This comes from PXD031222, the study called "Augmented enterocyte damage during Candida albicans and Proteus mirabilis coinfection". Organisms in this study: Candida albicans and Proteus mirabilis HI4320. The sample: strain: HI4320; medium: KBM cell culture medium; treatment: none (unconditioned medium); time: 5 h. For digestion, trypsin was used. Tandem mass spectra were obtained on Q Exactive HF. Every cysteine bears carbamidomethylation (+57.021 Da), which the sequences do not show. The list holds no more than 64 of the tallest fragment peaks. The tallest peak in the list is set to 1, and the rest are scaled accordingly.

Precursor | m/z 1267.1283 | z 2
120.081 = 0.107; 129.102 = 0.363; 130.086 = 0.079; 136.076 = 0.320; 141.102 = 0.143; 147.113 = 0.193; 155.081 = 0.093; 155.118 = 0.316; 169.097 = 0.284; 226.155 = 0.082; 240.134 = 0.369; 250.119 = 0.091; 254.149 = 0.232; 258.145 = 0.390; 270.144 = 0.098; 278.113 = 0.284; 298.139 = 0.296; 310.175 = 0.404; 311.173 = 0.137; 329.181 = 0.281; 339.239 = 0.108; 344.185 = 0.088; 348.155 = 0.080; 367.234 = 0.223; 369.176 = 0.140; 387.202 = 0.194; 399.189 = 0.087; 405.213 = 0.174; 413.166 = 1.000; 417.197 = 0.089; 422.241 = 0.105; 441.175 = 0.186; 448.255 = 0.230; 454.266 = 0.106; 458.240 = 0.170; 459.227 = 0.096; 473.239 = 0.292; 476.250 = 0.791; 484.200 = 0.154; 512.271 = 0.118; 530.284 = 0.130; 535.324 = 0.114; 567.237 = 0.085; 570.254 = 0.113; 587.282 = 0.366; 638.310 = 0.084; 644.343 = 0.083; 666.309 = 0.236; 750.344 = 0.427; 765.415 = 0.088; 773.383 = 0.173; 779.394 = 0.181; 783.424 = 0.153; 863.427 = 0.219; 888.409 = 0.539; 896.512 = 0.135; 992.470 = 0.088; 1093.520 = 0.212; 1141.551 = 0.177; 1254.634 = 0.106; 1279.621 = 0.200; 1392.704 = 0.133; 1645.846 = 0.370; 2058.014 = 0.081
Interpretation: KEFAPAEDPGVISVTEIYNYYK
Match confidence: 99%
Other contenders: n/a
Mods: none | Monoisotopic mass: 2532.2424 Da | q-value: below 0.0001 | Organism: Proteus mirabilis | Measured neutral mass: 2532.242 Da
Ions assigned: 413.166 int(PAED), 476.250 b4, 888.409 b8, 750.344 y5, 310.175 y2, 258.145 b2, 1645.846 y14, 240.134 b2-H2O, 587.282 y4, 129.102 y1-H2O, 136.076 imm(Y), 298.139 int(PAE), 473.239 y3, 169.097 int(AP), 278.113 int(YN), 254.149 int(PGV), 448.255 a4, 367.234 int(PGVI), 863.427 y6, 1093.520 y8, 1279.621 y10, 387.202 b3-H2O, 147.113 y1, 441.175 int(YNY), 1141.551 b11, 405.213 b3, 773.383 b7, 458.240 b4-H2O, 141.102 int(AP-CO), 369.176 int(APAE), 1392.704 y11, 570.254 y4-NH3, 120.081 imm(F), 1254.634 b12, 454.266 int(PGVIS), 459.227 b4-NH3, 155.081 int(PG), 250.119 int(YN-CO), 417.197 int(SVTE), 992.470 y7, 567.237 int(PAEDPG), 644.343 b6, 2058.014 y18, 348.155 int(EFA), 130.086 y1-NH3